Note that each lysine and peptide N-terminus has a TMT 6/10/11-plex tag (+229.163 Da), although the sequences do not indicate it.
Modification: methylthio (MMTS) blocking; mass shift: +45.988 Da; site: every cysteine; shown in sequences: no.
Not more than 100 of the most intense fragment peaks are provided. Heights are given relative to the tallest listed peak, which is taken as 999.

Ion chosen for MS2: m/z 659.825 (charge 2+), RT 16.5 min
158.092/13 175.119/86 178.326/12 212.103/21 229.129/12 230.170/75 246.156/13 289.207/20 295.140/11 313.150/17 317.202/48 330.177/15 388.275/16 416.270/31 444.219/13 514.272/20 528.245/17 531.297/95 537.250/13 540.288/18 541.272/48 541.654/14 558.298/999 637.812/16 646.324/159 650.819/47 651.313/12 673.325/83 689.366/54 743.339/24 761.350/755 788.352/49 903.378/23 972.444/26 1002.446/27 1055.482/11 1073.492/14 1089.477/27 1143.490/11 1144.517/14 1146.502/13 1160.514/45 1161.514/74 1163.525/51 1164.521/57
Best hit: SVDDDPNTAR, 99%
Mods: only the fixed ones
Formula: C50[13C]4H88N15[15N]O22
Calculated mass: 1317.6364 Da
Share of listed intensity explained: 86%
Bond coverage: 8 of 9
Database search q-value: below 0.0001
Protein: Nebulin (Neb, A0A571BF58)
Species: Mus musculus
Identified fragments: y1 175.119 | y2 246.156 | y5 558.298 | y6 673.325 | y7 788.352 | y8 903.378 | y9 1002.446 | b1 317.202 | b2 416.270 | b3 531.297 | b4 646.324 | b5 761.350 | b7 972.444 | b8 1073.492 | y1-NH3 158.092 | y2-NH3 229.129 | y3-NH3 330.177 | y4-NH3 444.219 | y5-H2O 540.288 | y5-NH3 541.272 | b5-H2O 743.339 | b8-H2O 1055.482 | a1 289.207 | a2 388.275 | prec-H2O²⁺ 650.819 | prec-NH3²⁺ 651.313 | int(PN) 212.103 | int(PNT-H2O) 295.140 | int(PNT) 313.150 | intact tag 230.170

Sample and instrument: Species sampled: Mus musculus. Protease for the digest: trypsin. The peptides were measured on Orbitrap Fusion Lumos.